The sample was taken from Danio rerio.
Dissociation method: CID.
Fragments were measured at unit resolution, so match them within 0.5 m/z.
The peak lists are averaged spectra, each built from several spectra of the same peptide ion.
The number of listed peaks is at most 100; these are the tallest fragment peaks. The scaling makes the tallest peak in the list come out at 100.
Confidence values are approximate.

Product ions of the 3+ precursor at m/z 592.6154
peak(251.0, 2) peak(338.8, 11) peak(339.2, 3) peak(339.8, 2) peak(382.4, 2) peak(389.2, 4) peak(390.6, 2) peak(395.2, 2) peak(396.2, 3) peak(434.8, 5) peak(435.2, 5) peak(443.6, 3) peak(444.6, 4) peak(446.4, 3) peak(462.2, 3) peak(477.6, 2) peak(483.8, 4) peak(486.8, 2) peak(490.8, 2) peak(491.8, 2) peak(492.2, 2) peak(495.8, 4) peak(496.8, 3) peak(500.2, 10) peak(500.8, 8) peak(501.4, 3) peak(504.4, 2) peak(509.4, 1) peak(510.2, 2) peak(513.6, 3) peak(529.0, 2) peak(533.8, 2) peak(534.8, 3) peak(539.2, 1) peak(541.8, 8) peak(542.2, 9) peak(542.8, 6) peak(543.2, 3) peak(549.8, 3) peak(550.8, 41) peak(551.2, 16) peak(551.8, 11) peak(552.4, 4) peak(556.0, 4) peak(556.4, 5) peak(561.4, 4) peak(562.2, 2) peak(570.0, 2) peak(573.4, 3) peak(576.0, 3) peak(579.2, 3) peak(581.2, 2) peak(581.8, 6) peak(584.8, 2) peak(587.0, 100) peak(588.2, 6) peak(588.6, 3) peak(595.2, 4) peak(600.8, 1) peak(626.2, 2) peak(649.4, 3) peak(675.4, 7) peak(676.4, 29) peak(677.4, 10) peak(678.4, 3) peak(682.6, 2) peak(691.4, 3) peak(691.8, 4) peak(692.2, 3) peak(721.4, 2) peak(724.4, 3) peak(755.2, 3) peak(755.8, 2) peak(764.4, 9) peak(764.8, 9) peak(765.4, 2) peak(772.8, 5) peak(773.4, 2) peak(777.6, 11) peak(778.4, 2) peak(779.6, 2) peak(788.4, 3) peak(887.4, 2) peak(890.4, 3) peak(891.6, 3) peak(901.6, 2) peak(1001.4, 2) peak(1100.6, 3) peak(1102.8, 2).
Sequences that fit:
* HNNC[Carbamidomethyl]MASALTPAIYGR [90%]
PTMs: carbamidomethylation on C4 | Theoretical neutral mass: 1774.8243 Da | Intensity explained: 48% | Residues whose order the peaks leave open: H1-A8, A12-I13, Y14-R16
Peak assignments:
338.8 → y6(2+)
500.2 → b9(2+)
542.2 → b10-NH3(2+) or b10-H2O(2+)
550.8 → b10(2+)
579.2 → y5
587.0 → precursor-H2O(3+)
676.4 → y6
677.4 → y6 13C
691.4 → b13(2+)
777.6 → y7
778.4 → y7 13C
890.4 → y8
1100.6 → b10